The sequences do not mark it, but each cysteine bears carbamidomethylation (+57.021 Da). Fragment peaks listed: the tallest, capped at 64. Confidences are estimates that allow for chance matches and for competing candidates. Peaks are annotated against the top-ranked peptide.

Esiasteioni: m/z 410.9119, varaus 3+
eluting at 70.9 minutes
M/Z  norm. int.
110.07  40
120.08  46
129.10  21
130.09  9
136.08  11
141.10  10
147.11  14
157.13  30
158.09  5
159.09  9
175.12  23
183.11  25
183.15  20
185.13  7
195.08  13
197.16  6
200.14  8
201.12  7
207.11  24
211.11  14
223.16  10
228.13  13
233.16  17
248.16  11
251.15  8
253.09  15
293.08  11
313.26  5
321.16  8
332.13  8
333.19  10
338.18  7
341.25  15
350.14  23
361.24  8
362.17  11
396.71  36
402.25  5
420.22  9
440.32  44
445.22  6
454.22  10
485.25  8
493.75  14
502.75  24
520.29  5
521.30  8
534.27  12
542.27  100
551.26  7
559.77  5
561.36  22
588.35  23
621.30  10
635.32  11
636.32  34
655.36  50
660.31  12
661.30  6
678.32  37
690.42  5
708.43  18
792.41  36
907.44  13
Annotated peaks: 147.11 [y1], 333.19 [y2], 420.22 [y3], 534.27 [y4], 621.30 [y5], 678.32 [y6], 341.25 [b3], 440.32 [b4], 129.10 [y1-H2O], 130.09 [y1-NH3], 660.31 [y6-H2O], 313.26 [a3], 159.09 [imm W]
Best match: KIVVLGSNSWK
Probability: 99%
Elemental formula: C57H95N15O15; Theoretical neutral mass: 1229.7132 Da; Precursor mass error: +0.5 ppm; Intensity explained: 19%; Bond coverage: 8 of 10; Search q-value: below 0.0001; Protein match: SEC14-like 3 (S. cerevisiae) (Sec14l3, Q5SQ27); Protein's organism: Mus musculus; Precursor neutral mass: 1229.714 Da
Further peaks fit a co-eluting peptide: INPDHIGFYR, charge 3, m/z 411.21; its peaks: 175.12 [y1], 228.13 [b2], 338.18 [y2], 485.25 [y3], 542.27 [y4], 655.36 [y5], 792.41 [y6], 907.44 [y7]

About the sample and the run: Organism(s): Mus musculus. Sample conditions: genotype: wild type; material: lung; extract: integral membrane fraction (carbonate-extracted); time: adult. The digest was prepared with trypsin.